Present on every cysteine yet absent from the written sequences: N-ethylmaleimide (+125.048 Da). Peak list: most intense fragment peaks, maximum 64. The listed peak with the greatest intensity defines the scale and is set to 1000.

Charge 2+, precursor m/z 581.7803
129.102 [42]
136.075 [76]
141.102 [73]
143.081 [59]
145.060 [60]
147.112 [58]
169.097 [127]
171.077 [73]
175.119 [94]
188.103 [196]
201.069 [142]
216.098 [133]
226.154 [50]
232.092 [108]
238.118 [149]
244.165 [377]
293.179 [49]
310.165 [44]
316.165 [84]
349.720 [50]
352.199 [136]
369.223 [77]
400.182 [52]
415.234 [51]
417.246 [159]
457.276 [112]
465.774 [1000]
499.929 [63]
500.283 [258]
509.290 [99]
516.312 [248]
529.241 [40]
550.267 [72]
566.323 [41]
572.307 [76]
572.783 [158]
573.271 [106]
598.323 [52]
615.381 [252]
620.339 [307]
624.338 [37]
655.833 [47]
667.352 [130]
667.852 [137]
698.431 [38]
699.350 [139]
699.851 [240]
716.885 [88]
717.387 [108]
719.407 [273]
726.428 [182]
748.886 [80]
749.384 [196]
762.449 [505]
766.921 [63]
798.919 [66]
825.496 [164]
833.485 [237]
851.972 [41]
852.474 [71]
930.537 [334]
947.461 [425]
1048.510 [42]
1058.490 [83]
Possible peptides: {"NTCVYGGVPK": "very strong, 99%"}
Mods: only the fixed ones
Error: -2.4 ppm
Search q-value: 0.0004
Precursor neutral mass: 1161.546 Da
Annotated peaks:
  129.102 y(1)-18
  136.075 Y immonium
  147.112 y(1)
  188.103 a(2)
  216.098 b(2)
  226.154 y(2)-18
  244.165 y(2)
  457.276 y(5)
  573.271 precursor-17^2
  620.339 y(6)
  719.407 y(7)
  947.461 y(8)
  1048.510 y(9)

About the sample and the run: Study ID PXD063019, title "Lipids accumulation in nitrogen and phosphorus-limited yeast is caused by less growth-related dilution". The study's record names Yarrowia lipolytica and Rhodotorula toruloides. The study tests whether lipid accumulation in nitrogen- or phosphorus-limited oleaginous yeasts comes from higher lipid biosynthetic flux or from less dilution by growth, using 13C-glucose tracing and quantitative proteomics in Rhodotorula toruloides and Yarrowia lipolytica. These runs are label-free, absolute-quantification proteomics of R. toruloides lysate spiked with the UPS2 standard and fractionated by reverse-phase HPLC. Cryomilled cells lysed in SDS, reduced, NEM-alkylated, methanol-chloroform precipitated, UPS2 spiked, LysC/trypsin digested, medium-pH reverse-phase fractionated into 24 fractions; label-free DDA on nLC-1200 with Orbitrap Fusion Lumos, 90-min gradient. Sample details: strain: IFO0880; material: cells; method: label-free data-dependent acquisition, Orbitrap Fusion Lumos. The proteins had been digested by trypsin. Method used for fragmentation: HCD.